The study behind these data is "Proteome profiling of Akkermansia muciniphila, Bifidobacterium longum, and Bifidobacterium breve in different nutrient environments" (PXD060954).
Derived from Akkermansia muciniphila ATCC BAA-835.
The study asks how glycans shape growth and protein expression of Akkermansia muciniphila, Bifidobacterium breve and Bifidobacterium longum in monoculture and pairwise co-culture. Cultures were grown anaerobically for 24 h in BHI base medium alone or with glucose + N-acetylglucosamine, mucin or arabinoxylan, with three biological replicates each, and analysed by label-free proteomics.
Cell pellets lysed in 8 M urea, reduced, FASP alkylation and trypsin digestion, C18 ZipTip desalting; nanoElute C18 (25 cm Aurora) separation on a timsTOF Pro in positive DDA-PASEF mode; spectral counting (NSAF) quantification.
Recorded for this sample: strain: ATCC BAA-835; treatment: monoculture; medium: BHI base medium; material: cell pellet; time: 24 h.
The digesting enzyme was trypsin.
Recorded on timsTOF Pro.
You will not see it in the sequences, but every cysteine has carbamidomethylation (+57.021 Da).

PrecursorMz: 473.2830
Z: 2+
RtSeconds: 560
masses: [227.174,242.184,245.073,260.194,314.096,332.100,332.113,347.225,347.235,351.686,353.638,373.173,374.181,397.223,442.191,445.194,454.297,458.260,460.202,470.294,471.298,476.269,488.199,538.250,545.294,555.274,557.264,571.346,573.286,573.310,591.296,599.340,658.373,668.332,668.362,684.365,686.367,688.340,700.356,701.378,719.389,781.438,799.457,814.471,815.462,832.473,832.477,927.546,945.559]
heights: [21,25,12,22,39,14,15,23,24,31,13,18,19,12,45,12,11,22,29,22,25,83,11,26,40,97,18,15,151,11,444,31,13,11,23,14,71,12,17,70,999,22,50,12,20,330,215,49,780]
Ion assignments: y2 +LK at 260.194 | y3 +S at 347.225 | y4 +E at 476.269 | y5 +D at 591.296 | y6 +K at 719.389 | y7 +L at 832.477 | b2 +LL at 227.174 | b4 +KD at 470.294 | b5 +E at 599.340 | b6 +S at 686.367 | b7 +L at 799.457 | y2-H2O at 242.184 | y4-H2O at 458.260 | y5-H2O at 573.286 | y6-H2O at 701.378 | y6-NH3++ at 351.686 | y7-H2O at 814.471 | b6-H2O at 668.362 | b7-H2O at 781.438 | a5 at 571.346 | a6 at 658.373 | parent at 945.559 | internal KDE at 373.173 | internal DESL at 445.194 | internal KDES at 460.202
Candidate peptides:
#1 LLKDESLK (99%)
PTMs: none
Monoisotopic mass: 944.5542 Da
Share of listed intensity explained: 78%
Bonds covered: 7 of 7
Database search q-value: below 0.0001
Protein: Tetratricopeptide TPR_2 repeat protein (Amuc_1240, B2URI0)
Protein positions: 251-258
Protein's organism: Akkermansia muciniphila
Observed mass: 944.551 Da